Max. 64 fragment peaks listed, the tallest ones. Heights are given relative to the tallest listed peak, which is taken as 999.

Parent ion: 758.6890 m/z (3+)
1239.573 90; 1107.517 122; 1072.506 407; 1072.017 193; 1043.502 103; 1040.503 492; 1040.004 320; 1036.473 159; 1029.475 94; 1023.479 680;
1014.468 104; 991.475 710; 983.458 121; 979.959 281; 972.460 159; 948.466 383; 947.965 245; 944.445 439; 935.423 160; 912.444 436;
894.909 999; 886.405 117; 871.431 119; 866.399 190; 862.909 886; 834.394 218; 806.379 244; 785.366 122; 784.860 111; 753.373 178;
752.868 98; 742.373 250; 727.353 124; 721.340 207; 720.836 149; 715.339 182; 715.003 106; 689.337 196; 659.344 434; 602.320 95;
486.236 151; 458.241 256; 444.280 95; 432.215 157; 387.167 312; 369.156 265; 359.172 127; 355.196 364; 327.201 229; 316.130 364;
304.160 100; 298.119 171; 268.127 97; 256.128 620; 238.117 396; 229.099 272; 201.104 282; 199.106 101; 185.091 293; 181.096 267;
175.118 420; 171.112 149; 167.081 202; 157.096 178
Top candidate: no peptide assigned
Precursor neutral mass: 2273.045 Da

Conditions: Proteolysis was carried out with trypsin. Mass spectrometer: Q Exactive.